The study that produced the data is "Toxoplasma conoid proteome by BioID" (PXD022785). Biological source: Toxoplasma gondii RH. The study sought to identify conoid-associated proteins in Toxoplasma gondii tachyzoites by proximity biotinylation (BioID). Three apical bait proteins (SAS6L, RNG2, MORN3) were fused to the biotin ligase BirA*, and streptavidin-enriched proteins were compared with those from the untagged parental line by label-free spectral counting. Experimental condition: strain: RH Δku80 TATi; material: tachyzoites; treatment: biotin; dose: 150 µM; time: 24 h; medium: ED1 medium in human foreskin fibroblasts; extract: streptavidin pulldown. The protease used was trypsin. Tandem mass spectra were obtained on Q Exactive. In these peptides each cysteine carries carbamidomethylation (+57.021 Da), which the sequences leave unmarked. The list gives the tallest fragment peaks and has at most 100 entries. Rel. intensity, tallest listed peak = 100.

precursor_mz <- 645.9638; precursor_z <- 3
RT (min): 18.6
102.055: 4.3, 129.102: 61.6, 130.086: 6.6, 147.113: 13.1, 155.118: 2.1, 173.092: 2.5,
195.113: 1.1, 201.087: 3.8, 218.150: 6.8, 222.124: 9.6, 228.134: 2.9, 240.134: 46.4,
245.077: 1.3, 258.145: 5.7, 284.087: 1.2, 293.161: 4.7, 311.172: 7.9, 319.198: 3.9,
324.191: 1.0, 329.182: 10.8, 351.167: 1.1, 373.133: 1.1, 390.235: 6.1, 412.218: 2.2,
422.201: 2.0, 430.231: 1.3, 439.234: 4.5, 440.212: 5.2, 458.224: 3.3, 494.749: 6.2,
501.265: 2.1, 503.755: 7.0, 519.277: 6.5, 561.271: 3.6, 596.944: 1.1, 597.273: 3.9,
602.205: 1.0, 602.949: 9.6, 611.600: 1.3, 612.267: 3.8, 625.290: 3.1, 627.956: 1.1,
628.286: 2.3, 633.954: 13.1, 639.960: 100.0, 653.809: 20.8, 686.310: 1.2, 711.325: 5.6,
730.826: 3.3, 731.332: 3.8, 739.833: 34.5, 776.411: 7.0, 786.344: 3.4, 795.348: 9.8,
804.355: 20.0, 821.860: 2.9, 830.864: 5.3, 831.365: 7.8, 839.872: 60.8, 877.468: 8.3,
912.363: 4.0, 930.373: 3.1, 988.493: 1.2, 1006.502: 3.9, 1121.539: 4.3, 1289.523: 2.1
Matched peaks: 102.055 is a1; 129.102 is y1-H2O; 130.086 is y1-NH3; 147.113 is y1; 173.092 is internal-AT; 201.087 is internal-AE; 218.150 is y2; 240.134 is b2-H2O; 245.077 is internal-DE; 258.145 is b2; 311.172 is b3-H2O; 319.198 is y3; 324.191 is y6^2; 329.182 is b3; 373.133 is internal-QDE; 390.235 is y4; 430.231 is y8-H2O^2; 439.234 is y8^2; 440.212 is b4-H2O; 458.224 is b4; 494.749 is y9-H2O^2; 501.265 is y5-H2O; 503.755 is y9^2; 519.277 is y5; 561.271 is y10^2; 602.949 is y17^3; 612.267 is b6-H2O; 625.290 is y11^2; 639.960 is parent-H2O^3; 653.809 is y12^2; 711.325 is y13^2; 730.826 is y14-H2O^2; 731.332 is y14-H2O^2 isotope; 739.833 is y14^2; 776.411 is y7; 795.348 is y15-H2O^2; 804.355 is y15^2; 830.864 is y16-H2O^2; 831.365 is y16-NH3^2; 839.872 is y16^2; 877.468 is y8; 912.363 is b9-H2O; 930.373 is b9; 988.493 is y9-H2O; 1006.502 is y9; 1121.539 is y10; 1289.523 is b12
Putative peptide: EKAEGDGQDETEKEATAK, confident, 99%
Elemental formula: C77H126N22O36 | Share of listed intensity explained: 90% | Protein match: protein-serine/threonine phosphatase (TGRH88_076460, A0A7J6K4D9) | Species: Toxoplasma gondii | Order taken from the database: none